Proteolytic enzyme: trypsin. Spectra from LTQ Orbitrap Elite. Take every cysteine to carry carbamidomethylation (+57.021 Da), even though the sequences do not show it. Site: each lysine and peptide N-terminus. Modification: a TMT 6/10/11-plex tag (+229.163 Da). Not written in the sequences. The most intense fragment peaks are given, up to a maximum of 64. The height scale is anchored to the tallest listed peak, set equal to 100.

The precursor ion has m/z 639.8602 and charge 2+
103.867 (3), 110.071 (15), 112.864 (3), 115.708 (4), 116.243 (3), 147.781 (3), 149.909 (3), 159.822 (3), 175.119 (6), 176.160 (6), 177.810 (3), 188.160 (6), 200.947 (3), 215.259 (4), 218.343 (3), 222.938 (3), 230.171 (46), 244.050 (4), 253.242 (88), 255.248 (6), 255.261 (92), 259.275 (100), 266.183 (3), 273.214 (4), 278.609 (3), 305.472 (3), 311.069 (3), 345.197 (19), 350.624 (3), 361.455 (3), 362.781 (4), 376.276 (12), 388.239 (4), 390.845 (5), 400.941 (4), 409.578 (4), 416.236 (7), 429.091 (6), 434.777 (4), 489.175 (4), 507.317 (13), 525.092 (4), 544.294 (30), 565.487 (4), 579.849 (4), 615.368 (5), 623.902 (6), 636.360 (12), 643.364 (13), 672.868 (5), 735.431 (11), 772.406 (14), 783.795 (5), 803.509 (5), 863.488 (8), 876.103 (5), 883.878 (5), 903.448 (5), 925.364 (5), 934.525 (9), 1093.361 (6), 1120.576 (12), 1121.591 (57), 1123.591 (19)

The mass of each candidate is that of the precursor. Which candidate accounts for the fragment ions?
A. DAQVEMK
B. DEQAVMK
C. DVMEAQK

Option A: DAQVEMK.

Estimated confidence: 0.99
Assigned peaks: 230.171 = cleaved tag, 345.197 = b_1+, 376.276 = y_1+, 388.239 = a_2+, 416.236 = b_2+, 507.317 = y_2+, 544.294 = b_3+, 615.368 = a_4+, 636.360 = y_3+, 643.364 = b_4+, 735.431 = y_4+, 772.406 = b_5+, 863.488 = y_5+, 903.448 = b_6+, 934.525 = y_6+